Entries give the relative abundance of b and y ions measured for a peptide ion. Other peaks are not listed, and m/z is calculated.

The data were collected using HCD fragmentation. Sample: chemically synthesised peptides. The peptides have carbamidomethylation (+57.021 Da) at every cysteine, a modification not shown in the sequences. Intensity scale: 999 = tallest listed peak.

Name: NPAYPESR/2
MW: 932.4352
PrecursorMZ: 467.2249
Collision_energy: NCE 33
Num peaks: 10
212.103 280 b2
262.151 20 y2
283.140 90 b3
326.158 190 y5++
361.677 10 y6++
410.203 30 y7++
488.246 100 y4
651.310 999 y5
722.347 200 y6
819.400 30 y7

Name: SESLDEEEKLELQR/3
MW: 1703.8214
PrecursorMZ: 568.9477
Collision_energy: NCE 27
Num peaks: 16
175.119 20 y1
217.082 220 b2
303.178 10 y2
304.114 40 b3
416.262 30 y3
458.267 20 y7++
522.788 20 y8++
545.304 40 y4
587.309 50 y9++
644.823 210 y10++
658.388 40 y5
701.365 120 y11++
744.881 999 y12++
786.483 20 y6
809.402 40 y13++
915.526 20 y7

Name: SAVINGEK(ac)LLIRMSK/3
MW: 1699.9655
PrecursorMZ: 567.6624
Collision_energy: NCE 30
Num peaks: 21
147.113 70 y1
159.076 260 b2
234.145 40 y2
258.145 240 b3
365.185 10 y3
371.229 10 b4
515.826 30 y8++
521.286 90 y4
580.347 40 y9++
608.858 270 y10++
634.370 80 y5
665.879 999 y11++
722.421 959 y12++
734.421 20 b13++
747.455 110 y6
771.955 549 y13++
807.474 40 y14++
860.539 70 y7
1030.644 50 y8
1216.708 30 y10
1330.751 20 y11

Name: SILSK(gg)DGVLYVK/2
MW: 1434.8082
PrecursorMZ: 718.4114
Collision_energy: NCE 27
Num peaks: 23
147.113 170 y1
201.123 509 b2
246.181 170 y2
314.207 150 b3
401.239 50 b4
409.245 220 y3
518.295 100 y8++
522.329 160 y4
561.811 340 y9++
618.353 999 y10++
621.397 20 y5
643.377 50 b5
674.895 40 y11++
678.419 200 y6
758.404 50 b6
793.445 340 y7
914.494 60 b8
1027.578 90 b9
1035.583 200 y8
1122.615 639 y9
1190.642 80 b10
1235.699 380 y10
1289.710 50 b11

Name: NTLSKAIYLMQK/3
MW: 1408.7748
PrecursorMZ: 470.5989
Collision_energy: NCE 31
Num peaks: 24
136.075 719 immonium Y
147.113 410 y1
216.098 509 b2
260.152 40 y4++
275.171 320 y2
329.182 40 b3
341.683 70 y5++
406.212 789 y3
416.214 50 b4
497.791 210 y8++
519.296 799 y4
541.307 430 y9++
544.309 50 b5
597.849 290 y10++
615.346 160 b6
632.342 30 b11++
648.373 200 y11++
682.359 999 y5
728.430 70 b7
795.443 340 y6
866.480 480 y7
891.493 20 b8
994.575 50 y8
1081.607 80 y9

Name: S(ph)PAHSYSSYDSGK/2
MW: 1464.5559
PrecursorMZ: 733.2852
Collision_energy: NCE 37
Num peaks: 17
147.113 370 y1
204.134 509 y2
265.058 110 b2
291.166 999 y3
336.096 70 b3
406.193 380 y4
473.154 50 b4
565.741 440 y10++
569.257 170 y5
601.260 30 y11++
649.786 60 y12++
656.289 220 y6
743.321 410 y7
906.384 430 y8
993.416 769 y9
1130.475 460 y10
1201.512 50 y11

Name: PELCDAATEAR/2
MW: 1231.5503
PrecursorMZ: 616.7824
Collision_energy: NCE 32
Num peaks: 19
175.119 90 y1
227.103 999 b2
246.156 230 y2
340.187 230 b3
375.199 40 y3
447.193 40 y8++
476.246 110 y4
500.217 60 b4
503.735 30 y9++
547.283 190 y5
615.244 80 b5
618.321 370 y6
686.281 20 b6
733.348 410 y7
757.319 20 b7
893.378 649 y8
987.409 10 b9
1006.462 789 y9
1135.505 290 y10

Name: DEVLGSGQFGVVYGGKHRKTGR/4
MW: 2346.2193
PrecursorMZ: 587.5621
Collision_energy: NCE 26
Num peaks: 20
175.119 14 y1
245.077 614 b2
344.145 385 b3
457.229 57 b4
498.794 43 y9++
521.295 29 y14+++
580.326 114 y10++
582.989 114 y16+++
611.999 171 y17+++
629.860 128 y11++
631.006 999 y18+++
668.701 913 y19+++
679.394 43 y12++
701.724 243 y20+++
707.905 257 y13++
781.439 200 y14++
845.468 29 y15++
873.979 43 y16++
917.495 29 y17++
946.006 128 y18++

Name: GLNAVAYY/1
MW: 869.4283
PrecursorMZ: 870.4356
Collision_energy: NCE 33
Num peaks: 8
171.113 160 b2
182.081 20 y1
285.156 919 b3
345.145 110 y2
356.193 999 b4
455.261 150 b5
526.298 110 b6
689.362 30 b7

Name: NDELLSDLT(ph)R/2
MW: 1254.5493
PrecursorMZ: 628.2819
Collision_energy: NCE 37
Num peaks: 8
175.119 390 y1
230.077 909 b2
359.120 999 b3
472.204 160 b4
671.276 260 y5
784.360 250 y6
897.444 80 y7
1026.487 90 y8